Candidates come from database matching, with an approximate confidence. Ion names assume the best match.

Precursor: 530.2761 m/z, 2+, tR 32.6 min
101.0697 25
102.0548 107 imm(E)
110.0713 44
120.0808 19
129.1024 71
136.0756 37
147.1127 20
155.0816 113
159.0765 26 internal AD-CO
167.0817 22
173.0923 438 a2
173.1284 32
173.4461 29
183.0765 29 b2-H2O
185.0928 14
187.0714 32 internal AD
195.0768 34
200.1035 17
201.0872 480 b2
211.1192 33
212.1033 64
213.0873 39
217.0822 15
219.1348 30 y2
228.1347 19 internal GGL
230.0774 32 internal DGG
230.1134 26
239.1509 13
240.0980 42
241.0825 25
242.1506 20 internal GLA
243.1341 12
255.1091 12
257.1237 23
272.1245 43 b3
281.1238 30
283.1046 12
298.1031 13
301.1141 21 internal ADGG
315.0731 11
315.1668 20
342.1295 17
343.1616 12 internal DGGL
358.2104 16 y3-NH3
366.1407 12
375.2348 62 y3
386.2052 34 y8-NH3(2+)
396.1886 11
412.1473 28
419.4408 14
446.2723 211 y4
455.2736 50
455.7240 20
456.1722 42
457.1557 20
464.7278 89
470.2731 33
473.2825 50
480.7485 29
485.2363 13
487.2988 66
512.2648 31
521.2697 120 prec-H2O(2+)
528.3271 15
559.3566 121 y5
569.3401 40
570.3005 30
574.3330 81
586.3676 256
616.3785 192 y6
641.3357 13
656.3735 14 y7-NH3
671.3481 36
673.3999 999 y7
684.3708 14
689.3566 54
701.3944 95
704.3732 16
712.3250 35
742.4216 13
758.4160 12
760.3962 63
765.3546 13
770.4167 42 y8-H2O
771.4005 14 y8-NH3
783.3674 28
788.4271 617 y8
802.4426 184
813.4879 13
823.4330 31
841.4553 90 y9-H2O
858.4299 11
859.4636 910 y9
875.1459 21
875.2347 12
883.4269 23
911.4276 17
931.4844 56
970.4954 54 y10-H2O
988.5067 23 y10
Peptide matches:
#1 AEADGGLARTV (near certain, 99%)
Modifications: none
Molecular formula: C43H74N14O17
Monoisotopic mass: 1058.5356 Da
Explained intensity: 65%
Backbone bonds with an ion: 9 of 10
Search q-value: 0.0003
Species: Homo sapiens
Measured neutral mass: 1058.538 Da
Likely interfering peptide: QETDVRAQI (2+, m/z 530.28): y4 487.2988, y5 586.3676, y6 701.3944, y7 802.4426, y8 931.4844

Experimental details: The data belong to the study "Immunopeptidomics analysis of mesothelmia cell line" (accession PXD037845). The biological material was derived from Homo sapiens. No protease digestion was performed before the peptides were measured. Tandem mass spectra were obtained on Orbitrap Fusion.